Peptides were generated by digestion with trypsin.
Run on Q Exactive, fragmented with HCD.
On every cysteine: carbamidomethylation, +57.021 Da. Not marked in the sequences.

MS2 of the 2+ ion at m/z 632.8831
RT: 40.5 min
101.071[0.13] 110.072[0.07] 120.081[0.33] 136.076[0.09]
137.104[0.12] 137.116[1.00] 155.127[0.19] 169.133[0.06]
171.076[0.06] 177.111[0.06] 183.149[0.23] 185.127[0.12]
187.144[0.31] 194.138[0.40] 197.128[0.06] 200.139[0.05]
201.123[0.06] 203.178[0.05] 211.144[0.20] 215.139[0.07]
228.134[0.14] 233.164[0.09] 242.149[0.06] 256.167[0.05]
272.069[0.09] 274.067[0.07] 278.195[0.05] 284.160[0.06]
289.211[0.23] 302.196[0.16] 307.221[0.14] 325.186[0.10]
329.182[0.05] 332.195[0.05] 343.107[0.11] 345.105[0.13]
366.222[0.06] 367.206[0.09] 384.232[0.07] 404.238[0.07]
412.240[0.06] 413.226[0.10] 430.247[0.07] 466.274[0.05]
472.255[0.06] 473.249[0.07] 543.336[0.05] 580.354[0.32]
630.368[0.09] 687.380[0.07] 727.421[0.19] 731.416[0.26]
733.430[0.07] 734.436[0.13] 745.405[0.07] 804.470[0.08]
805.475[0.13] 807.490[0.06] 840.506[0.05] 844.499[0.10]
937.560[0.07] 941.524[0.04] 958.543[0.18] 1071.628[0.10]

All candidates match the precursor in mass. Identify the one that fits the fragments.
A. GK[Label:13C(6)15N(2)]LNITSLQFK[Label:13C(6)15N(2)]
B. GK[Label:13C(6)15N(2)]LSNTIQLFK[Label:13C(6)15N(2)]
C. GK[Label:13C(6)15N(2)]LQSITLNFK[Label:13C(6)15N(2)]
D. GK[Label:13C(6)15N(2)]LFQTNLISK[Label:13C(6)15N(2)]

GK[Label:13C(6)15N(2)]LNITSLQFK[Label:13C(6)15N(2)], option A.

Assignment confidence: 0.99
Peak identities: 101.071 [immonium Q]; 120.081 [immonium F]; 137.116 [y(1)-H2O+]; 155.127 [y(1)+]; 177.111 [b(2)-NH3+]; 194.138 [b(2)+]; 289.211 [b(3)-H2O+]; 302.196 [y(2)+]; 307.221 [b(3)+]; 329.182 [int. NIT]; 404.238 [b(4)-NH3+]; 412.240 [y(3)-H2O+]; 413.226 [y(3)-NH3+]; 543.336 [y(4)+]; 630.368 [y(5)+]; 731.416 [y(6)+]; 844.499 [y(7)+]; 941.524 [y(8)-NH3+]; 958.543 [y(8)+]; 1071.628 [y(9)+]